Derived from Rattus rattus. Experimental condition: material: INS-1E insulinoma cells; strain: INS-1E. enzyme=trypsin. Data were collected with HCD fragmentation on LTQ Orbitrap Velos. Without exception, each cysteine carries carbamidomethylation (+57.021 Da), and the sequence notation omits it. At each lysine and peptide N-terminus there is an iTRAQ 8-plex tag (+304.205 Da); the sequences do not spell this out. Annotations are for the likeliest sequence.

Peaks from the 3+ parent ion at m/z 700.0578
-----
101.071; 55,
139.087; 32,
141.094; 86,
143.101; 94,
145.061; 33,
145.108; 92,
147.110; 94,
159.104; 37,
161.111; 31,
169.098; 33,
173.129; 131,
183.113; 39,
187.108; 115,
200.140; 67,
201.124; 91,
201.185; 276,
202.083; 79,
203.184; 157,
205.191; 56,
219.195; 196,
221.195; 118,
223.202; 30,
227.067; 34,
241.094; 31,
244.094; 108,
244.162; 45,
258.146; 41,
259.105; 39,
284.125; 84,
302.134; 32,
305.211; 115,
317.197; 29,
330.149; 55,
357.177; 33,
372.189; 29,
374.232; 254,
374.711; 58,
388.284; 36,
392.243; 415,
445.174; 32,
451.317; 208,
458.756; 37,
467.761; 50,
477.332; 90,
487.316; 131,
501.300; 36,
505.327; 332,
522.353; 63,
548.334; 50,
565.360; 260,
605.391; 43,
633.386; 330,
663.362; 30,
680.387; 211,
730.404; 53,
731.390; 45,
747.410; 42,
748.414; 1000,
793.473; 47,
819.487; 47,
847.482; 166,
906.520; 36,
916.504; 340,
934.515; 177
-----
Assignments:
y1 451.32
y2 565.36
y3 680.39
y4 793.47
b1 392.24
b2 505.33
b3 633.39
b4 748.41
b5 847.48
b6 934.52
y2-NH3 548.33
y3-NH3 663.36
b2-H2O 487.32
b4-H2O 730.40
b4-NH3 731.39
b6-H2O 916.50
a2 477.33
a3 605.39
a5 819.49
a6 906.52
internal GS 145.06
internal VS-H2O 169.10
internal SL-CO 173.13
internal SL-H2O 183.11
internal VS 187.11
internal SL 201.12
internal SN 202.08
internal GSN-H2O 241.09
internal QD 244.09
internal SLG 258.15
internal GSN 259.11
internal DVS-H2O 284.13
internal DVS 302.13
internal LQD 357.18
internal LGSN 372.19
immonium Q 101.07
intact tag 305.21
Best match: SLQDVSLGSNLDNK
P(correct): 0.99
PTMs: only the fixed ones
Formula: C75[13C]14H152N24[15N]2O31
Bond coverage: 10 of 13
Residues the ladder does not order: L7-N10